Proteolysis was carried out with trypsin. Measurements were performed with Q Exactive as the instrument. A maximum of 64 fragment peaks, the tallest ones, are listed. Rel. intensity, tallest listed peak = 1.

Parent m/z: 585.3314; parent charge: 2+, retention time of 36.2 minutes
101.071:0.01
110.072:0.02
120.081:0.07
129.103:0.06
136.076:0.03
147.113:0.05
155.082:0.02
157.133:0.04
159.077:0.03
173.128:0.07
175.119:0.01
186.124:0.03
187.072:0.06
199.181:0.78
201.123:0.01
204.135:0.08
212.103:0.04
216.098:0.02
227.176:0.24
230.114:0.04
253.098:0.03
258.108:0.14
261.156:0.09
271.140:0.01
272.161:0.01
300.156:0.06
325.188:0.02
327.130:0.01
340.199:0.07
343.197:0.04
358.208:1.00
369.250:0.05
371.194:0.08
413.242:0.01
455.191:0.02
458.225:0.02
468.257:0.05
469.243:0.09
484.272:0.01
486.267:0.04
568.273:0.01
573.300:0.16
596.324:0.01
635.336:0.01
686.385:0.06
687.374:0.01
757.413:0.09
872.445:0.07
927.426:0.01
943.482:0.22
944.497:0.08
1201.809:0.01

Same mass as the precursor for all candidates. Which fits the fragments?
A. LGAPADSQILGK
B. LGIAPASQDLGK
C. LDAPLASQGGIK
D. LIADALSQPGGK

Select D (LIADALSQPGGK). How many b and y ions match? 2 for A, 2 for B, 2 for C and 12 for D.

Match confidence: confident
Annotated peaks: [(358.208, "y4"), (199.181, "a2"), (227.176, "b2"), (943.482, "y10"), (573.300, "y6"), (258.108, "internal-ADA"), (261.156, "y3"), (469.243, "y5-NH3"), (204.135, "y2"), (371.194, "internal-IADA"), (872.445, "y9"), (173.128, "internal-LS-CO"), (340.199, "y4-H2O"), (129.103, "y1-H2O"), (686.385, "y7"), (300.156, "internal-IAD"), (187.072, "internal-AD"), (147.113, "y1"), (486.267, "y5"), (212.103, "internal-PGG"), (186.124, "y2-H2O"), (159.077, "internal-AD-CO"), (216.098, "internal-SQ"), (155.082, "internal-PG"), (413.242, "b4"), (101.071, "imm. Q"), (201.123, "internal-LS"), (272.161, "internal-ALS"), (484.272, "b5")]